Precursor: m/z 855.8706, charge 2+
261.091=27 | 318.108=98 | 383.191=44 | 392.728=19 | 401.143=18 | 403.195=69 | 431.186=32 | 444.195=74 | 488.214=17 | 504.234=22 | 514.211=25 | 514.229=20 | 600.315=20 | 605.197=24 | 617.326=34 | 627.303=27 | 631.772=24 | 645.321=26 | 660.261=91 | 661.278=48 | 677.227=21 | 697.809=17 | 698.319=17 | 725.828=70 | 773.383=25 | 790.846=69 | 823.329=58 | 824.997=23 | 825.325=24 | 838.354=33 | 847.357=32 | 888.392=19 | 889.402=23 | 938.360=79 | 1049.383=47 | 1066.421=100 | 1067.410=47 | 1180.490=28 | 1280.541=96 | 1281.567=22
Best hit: MEGLTLQDYSEHC(+57.02)K - confident
Modifications: carbamidomethylation on C13
Chemical formula: C71H111N19O26S2
Observed mass: 1709.727 Da
Termini: one end was not made by the enzyme
Order taken from the database: M1-E2, T5-L6, S10-E11, H12-K14
Fragment ions:
261.091=27 [b2] | 318.108=98 [b3] | 383.191=44 [?] | 392.728=19 [?] | 401.143=18 [?] | 403.195=69 [a4] | 431.186=32 [b4] | 444.195=74 [y3] | 488.214=17 [?] | 504.234=22 [?] | 514.211=25 [?] | 514.229=20 [b5-H2O] | 600.315=20 [?] | 605.197=24 [?] | 617.326=34 [a6] | 627.303=27 [b6-H2O] | 631.772=24 [y10-H2O²⁺] | 645.321=26 [b6] | 660.261=91 [y5] | 661.278=48 [?] | 677.227=21 [?] | 697.809=17 [?] | 698.319=17 [?] | 725.828=70 [y12²⁺] | 773.383=25 [b7] | 790.846=69 [?] | 823.329=58 [y6] | 824.997=23 [?] | 825.325=24 [?] | 838.354=33 [?] | 847.357=32 [parent-NH3²⁺] | 888.392=19 [b8] | 889.402=23 [?] | 938.360=79 [y7] | 1049.383=47 [y8-NH3] | 1066.421=100 [y8] | 1067.410=47 [?] | 1180.490=28 [?] | 1280.541=96 [y10] | 1281.567=22 [?]

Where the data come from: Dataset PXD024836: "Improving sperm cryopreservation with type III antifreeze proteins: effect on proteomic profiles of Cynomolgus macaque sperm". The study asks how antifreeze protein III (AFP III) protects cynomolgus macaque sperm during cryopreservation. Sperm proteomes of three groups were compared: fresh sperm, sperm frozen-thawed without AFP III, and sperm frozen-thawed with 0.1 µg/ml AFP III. Sample conditions: organism: Macaca fascicularis; material: sperm. Peptides were produced with trypsin as the protease. These spectra were measured on timsTOF Pro.